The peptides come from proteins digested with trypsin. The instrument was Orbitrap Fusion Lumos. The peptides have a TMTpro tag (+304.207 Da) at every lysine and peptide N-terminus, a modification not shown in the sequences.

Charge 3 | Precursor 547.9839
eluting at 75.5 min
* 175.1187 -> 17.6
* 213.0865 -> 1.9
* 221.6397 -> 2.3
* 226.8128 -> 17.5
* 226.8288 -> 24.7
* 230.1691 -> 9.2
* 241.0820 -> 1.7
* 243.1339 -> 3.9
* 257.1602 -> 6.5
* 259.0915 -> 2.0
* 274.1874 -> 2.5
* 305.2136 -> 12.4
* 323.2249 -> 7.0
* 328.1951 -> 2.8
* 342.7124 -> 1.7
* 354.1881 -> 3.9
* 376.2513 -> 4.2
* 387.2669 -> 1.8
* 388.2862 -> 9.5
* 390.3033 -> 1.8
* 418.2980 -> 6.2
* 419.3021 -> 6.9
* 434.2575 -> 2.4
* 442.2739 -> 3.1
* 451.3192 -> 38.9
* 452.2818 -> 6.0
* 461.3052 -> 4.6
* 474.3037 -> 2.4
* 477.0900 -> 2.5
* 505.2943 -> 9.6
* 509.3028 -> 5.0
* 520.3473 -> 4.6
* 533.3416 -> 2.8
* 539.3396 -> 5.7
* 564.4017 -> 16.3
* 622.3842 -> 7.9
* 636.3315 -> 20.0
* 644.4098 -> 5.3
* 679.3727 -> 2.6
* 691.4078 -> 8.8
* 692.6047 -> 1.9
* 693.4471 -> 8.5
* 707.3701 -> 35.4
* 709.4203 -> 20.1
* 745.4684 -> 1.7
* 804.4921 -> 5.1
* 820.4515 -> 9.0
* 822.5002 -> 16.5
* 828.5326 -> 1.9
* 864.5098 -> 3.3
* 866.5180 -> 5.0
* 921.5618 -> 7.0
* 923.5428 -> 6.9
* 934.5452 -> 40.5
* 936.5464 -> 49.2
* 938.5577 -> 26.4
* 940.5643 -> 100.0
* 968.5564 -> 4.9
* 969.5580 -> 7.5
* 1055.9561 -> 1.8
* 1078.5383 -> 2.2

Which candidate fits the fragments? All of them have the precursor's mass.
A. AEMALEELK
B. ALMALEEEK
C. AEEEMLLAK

AEMALEELK (A). Matches among the b and y ions: 9 for A, 4 for B and 3 for C.

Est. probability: 99%
Ion assignments:
274.1874  y2-NH3++
305.2136  intact tag
376.2513  b1+
451.3192  y1+
505.2943  b2+
564.4017  y2+
636.3315  b3+
679.3727  a4+
693.4471  y3+
707.3701  b4+
820.4515  b5+
1078.5383  b7+
Probable co-eluting peptide: FGLSLVR [z=2] - y1+ 175.1187, y4+ 474.3037, b2+ 509.3028, b3+ 622.3842, y6+ 644.4098, b4+ 709.4203, b5+ 822.5002